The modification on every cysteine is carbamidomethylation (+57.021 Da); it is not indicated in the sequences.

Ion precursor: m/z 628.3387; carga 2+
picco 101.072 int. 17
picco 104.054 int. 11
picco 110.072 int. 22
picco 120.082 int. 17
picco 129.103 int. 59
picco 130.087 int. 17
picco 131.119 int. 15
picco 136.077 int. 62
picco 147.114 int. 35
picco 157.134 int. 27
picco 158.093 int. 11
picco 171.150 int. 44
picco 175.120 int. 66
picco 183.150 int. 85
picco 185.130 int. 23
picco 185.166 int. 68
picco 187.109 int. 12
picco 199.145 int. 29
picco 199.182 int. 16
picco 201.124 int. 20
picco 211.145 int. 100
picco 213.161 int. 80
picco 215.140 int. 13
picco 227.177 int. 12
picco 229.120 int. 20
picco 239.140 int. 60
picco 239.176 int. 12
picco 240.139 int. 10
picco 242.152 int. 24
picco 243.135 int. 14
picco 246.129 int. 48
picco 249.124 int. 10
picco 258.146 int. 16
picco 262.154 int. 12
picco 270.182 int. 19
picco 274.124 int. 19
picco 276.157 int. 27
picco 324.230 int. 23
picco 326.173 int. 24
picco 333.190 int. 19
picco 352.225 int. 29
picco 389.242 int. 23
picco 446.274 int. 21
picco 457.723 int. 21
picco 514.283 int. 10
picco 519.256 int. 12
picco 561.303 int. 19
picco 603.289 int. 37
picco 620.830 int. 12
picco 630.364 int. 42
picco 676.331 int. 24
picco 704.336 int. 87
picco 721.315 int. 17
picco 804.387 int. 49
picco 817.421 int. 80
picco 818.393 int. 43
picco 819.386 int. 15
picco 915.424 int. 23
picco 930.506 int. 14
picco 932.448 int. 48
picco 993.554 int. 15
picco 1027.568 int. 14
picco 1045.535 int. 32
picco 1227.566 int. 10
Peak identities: y(1) 175.120, y(6) 603.289, y(7) 704.336, y(8) 817.421, y(9) 930.506, y(10) 1027.568, y(10)^2 514.283, b(2) 229.120, b(3) 326.173, y(1)-NH3 158.093, a(2) 201.124, int PII 324.230, immonium Q 101.072
Assignment: LDPIITGGGQER
Est. probability: 0.99
Modified residues: none | Elemental formula: C53H90N16O19 | Intensity explained: 22% | Cleavages seen: 6 of 11 | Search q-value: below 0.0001 | Protein: Cysteine desulfurase, mitochondrial (NFS1, P87185) | Position in protein: 308-319 | Observed mass: 1254.663 Da

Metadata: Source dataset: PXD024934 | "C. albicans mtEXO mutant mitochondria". The biological source of the sample is Candida albicans. Conditions of this sample: material: isolated mitochondria; extract: FASP trypsin digest. Protease: trypsin. Precursors were fragmented using HCD; instrument: LTQ Orbitrap Elite.